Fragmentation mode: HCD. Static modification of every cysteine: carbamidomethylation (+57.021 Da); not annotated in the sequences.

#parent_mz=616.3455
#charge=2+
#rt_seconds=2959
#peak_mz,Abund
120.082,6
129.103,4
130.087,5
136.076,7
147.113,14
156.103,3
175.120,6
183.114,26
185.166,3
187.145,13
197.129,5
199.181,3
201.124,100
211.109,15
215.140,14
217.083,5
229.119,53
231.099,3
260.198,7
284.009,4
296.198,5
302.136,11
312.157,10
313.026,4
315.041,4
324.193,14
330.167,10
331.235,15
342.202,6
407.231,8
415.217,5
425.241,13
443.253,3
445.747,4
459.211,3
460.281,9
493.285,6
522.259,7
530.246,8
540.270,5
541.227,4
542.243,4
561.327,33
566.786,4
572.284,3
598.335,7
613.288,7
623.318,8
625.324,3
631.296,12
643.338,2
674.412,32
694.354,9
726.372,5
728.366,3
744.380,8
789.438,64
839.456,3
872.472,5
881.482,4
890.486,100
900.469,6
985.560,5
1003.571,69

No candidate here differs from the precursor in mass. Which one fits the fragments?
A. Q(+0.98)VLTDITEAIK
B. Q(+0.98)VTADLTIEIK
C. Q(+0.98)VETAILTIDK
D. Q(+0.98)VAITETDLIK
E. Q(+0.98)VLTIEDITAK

(A)
Ion types: b and y; matched: 13 for A, 5 for B, 6 for C, 6 for D and 8 for E.

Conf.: 99%
Interpreted peaks:
y1-H2O+: 129.103
y1-NH3+: 130.087
y1+: 147.113
LT-CO internal: 187.145
LT-H2O internal: 197.129
a2+: 201.124
b2-H2O+: 211.109
LT internal: 215.140
TD internal: 217.083
b2+: 229.119
TE internal: 231.099
y2+: 260.198
TEA internal: 302.136
LTD-H2O internal: 312.157
b3-H2O+: 324.193
LTD internal: 330.167
y3+: 331.235
b3+: 342.202
ITEA internal: 415.217
b4-H2O+: 425.241
b4+: 443.253
y8++: 445.747
DITE internal: 459.211
y4+: 460.281
y9-H2O++: 493.285
b5-H2O+: 540.270
y5+: 561.327
y6+: 674.412
y7+: 789.438
y8-H2O+: 872.472
y8+: 890.486
y9-H2O+: 985.560
y9+: 1003.571